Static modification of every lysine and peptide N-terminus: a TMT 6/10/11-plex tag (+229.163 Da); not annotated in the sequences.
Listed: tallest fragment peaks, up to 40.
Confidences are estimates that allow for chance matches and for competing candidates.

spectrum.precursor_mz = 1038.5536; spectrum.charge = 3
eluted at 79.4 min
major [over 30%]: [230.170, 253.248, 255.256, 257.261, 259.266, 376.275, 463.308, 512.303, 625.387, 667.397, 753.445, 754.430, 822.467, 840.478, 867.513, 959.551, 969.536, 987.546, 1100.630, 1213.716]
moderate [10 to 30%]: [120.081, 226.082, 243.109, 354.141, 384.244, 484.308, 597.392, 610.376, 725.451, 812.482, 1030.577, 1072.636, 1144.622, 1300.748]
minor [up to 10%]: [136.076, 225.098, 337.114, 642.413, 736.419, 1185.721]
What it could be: {"PGQLQSFLLSGNQNQQNYLSGFSK": 0.98}
Formula: C133[13C]8H219N35[15N]2O42
Matched intensity: 78%
Bond coverage: 17 of 23
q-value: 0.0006
Residues whose order the peaks leave open: P1-G2, G11-Q16
What each peak is: [(120.081, "imm. F"), (136.076, "imm. Y"), (230.170, "tag ion"), (243.109, "internal NQ"), (376.275, "y1"), (384.244, "b2"), (463.308, "y2"), (484.308, "a3"), (512.303, "b3"), (597.392, "a4"), (610.376, "y3"), (625.387, "b4"), (667.397, "y4"), (725.451, "a5"), (736.419, "b5-NH3"), (753.445, "b5"), (754.430, "y5"), (812.482, "a6"), (822.467, "b6-H2O"), (840.478, "b6"), (867.513, "y6"), (959.551, "a7"), (969.536, "b7-H2O"), (987.546, "b7"), (1030.577, "y7"), (1072.636, "a8"), (1100.630, "b8"), (1144.622, "y8"), (1185.721, "a9"), (1213.716, "b9"), (1300.748, "b10")]

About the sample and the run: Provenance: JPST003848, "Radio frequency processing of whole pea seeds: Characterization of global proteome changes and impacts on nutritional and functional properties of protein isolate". Sample: Lathyrus oleraceus subsp. oleraceus. Conditions of this sample: material: seed protein isolate. Digestion of the proteins employed trypsin. Instrument of acquisition: Q Exactive.